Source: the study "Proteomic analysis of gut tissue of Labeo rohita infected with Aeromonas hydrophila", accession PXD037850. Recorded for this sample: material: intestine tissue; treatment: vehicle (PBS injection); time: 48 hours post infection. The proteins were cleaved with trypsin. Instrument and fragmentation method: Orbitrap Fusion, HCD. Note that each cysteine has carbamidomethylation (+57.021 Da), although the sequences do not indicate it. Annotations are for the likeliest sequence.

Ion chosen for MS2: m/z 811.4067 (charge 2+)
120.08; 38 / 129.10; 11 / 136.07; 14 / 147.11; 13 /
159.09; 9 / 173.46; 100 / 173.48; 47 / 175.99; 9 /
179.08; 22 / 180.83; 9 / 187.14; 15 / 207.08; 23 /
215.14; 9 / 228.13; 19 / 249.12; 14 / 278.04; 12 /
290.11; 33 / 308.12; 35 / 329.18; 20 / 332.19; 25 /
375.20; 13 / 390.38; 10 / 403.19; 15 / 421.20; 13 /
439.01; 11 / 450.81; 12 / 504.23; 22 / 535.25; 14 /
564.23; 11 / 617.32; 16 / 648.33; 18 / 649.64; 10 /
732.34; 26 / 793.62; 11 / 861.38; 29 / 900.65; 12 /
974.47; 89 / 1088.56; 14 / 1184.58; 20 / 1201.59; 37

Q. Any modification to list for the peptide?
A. Yes; carbamylation on the N-terminus.

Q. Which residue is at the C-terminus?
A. Lysine [K].

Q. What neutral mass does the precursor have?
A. 1620.799 Da, i.e. (m/z − 1.00728) × 2.

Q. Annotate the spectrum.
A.
147.11 → y1+
332.19 → y3+
504.23 → y5+
617.32 → y6+
732.34 → y7+
861.38 → y8+
974.47 → y9+
1201.59 → y11+
207.08 → b1+
308.12 → b2+
421.20 → b3+
535.25 → b4+
648.33 → b5+
129.10 → y1-H2O+
1184.58 → y11-NH3+
290.11 → b2-H2O+
403.19 → b3-H2O+
179.08 → a1+
187.14 → internal-TL-CO
215.14 → internal-TL
228.13 → internal-LN
136.07 → immonium Y

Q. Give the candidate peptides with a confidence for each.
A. [Carbamyl]-YTLNILEDLGDGQK
Chance of being right: 0.90
Alternative assignments: none

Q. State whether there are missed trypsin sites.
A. No missed sites.

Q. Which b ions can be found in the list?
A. b1, b2, b3, b4 and b5.

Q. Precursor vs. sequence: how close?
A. The computed m/z is 811.4070; the error is therefore -0.4 ppm.

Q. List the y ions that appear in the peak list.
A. y1, y3, y5, y6, y7, y8, y9 and y11.